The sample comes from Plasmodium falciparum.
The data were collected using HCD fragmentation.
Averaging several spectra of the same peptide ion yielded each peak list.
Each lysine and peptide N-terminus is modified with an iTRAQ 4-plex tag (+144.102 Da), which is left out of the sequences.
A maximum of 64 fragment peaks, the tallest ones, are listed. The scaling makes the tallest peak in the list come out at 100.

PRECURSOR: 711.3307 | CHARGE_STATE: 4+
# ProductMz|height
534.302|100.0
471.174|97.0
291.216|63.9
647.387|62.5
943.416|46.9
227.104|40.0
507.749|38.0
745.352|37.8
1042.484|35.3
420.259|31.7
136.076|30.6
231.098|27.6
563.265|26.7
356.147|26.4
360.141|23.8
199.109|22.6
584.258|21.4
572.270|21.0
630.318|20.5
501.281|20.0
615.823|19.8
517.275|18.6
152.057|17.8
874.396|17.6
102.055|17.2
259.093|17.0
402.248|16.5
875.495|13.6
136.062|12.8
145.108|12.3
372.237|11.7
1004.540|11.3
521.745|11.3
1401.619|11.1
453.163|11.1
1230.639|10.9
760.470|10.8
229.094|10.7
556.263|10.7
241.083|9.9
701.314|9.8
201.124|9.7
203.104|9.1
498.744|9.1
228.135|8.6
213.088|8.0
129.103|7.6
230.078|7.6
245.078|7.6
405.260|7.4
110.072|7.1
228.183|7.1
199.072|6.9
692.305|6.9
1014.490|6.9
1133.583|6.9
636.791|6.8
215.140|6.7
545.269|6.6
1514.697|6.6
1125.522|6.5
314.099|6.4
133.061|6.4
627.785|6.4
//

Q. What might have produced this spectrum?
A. VQEEDES[Phospho]VTEELPEEDIINEK, near certain

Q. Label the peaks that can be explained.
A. 102.055 -> immonium E; 145.108 -> whole tag; 199.109 -> int. PE-CO; 201.124 -> int. VT; 203.104 -> int. TE-CO; 213.088 -> int. TE-H2O; 227.104 -> int. PE; 228.135 -> int. IN; 231.098 -> int. TE; 241.083 -> int. EE-H2O; 245.078 -> int. ED; 259.093 -> int. EE; 291.216 -> y1+; 356.147 -> int. PEE; 360.141 -> int. TEE; 372.237 -> b2+; 402.248 -> y2-H2O+; 420.259 -> y2+; 471.174 -> int. PEED; 501.281 -> b3+; 517.275 -> y3-NH3+; 534.302 -> y3+; 584.258 -> int. PEEDI; 615.823 -> y9++; 630.318 -> b4+; 647.387 -> y4+; 745.352 -> b5+; 760.470 -> y5+; 874.396 -> b6+; 875.495 -> y6+; 943.416 -> b7-H3PO4+; 1004.540 -> y7+; 1042.484 -> b8-H3PO4+; 1133.583 -> y8+; 1230.639 -> y9+; 1401.619 -> b11-H3PO4+; 1514.697 -> b12-H3PO4+

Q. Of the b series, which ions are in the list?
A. b2, b3, b4, b5 and b6.